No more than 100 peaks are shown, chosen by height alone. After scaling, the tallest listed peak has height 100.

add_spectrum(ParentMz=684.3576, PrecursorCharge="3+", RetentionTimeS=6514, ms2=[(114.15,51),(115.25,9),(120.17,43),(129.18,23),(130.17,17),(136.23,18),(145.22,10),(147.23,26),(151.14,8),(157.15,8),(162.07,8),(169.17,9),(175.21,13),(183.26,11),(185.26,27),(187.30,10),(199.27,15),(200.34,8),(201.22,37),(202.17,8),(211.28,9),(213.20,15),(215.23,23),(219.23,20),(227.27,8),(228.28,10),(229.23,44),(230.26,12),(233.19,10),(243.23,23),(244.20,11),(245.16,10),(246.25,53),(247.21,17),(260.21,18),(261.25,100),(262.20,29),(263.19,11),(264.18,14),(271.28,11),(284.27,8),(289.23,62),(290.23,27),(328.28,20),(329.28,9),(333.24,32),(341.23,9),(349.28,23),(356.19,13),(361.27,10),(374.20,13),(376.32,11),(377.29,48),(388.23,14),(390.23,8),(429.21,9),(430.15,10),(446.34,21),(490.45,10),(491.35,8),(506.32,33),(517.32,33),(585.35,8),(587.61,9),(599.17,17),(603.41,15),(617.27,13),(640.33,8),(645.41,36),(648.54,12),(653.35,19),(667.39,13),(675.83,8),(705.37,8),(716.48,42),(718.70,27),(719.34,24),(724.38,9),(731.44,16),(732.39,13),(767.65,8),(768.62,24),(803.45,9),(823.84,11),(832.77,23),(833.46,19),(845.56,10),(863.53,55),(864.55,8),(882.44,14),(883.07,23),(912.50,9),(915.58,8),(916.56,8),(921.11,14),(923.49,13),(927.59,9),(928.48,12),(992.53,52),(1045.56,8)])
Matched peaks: y1 +K 147.23; y2 +V 246.25; y3 +D 361.27; y4 +E 490.45; y5 +L 603.41; y6 +K 731.44; y8 +AL 915.58; y10^2 +EE 587.61; y12^2 +FD 718.70; y14^2 +EV 832.77; b2 +(ac)-VF 289.23; b3 +V 388.23; b4 +E 517.32; y1-H2O 129.18; a1 114.15; a2 261.25; immonium F 120.17
Putative peptide: (ac)-VFVEVFDEEALKLEDVK
How sure: probable
Molecular formula: C95H147N19O31
Calculated mass: 2050.0510 Da
Intensity explained: 28%
Bonds covered: 12 of 16
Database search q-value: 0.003
Observed mass: 2050.051 Da
Residues the ladder does not order: V1-F2, F6-D7, A10-L11

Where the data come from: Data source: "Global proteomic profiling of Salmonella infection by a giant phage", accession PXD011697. Conditions of this sample: organism: Salmonella enterica serovar Typhimurium; material: cells; medium: M9CA medium with glucose. Proteolysis: trypsin. Recorded on Orbitrap Fusion Lumos. Fragment tolerance: 0.5 m/z.